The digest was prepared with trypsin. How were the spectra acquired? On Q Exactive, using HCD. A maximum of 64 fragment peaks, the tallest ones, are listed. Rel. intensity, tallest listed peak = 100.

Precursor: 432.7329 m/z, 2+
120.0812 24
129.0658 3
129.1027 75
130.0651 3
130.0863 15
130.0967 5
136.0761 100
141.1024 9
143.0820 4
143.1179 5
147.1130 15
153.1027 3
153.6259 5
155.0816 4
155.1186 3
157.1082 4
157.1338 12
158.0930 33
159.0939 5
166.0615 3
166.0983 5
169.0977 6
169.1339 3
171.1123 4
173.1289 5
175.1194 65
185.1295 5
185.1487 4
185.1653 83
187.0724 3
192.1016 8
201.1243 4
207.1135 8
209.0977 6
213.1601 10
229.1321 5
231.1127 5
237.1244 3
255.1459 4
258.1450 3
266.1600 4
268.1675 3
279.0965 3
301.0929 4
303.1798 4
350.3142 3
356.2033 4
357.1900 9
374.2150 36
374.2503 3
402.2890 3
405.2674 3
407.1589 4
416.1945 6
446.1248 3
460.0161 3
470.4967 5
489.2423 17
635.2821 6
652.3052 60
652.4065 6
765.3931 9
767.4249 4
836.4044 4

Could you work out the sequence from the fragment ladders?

With a charge of 2+, the precursor at m/z 432.7329 amounts to 863.451 Da as a neutral molecule.

y ions: C-terminus first, starting mass water plus a proton (19.018):
y1 175.1194: +156.1016 = R
y2 303.1798: +128.0604 = Q
y3 374.2150: +71.0352 = A
y4 489.2423: +115.0273 = D
y5 652.3052: +163.0629 = Y
y6 765.3931: +113.0879 = L/I
End of the y ladder to MH+: 99.07 = V

The matched peptide reads VIYDAQR and has a calculated mass of 863.450 Da. Note that the steps do not separate L from I.

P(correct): 0.99
Peaks accounted for: 136.0761 = Imm-Y, 157.1082 = y1-H2O, 158.0930 = y1-NH3, 175.1194 = y1, 185.1653 = a2, 187.0724 = int DA, 213.1601 = b2, 279.0965 = int YD, 303.1798 = y2, 356.2033 = y3-H2O, 357.1900 = y3-NH3, 374.2150 = y3, 489.2423 = y4, 635.2821 = y5-NH3, 652.3052 = y5, 765.3931 = y6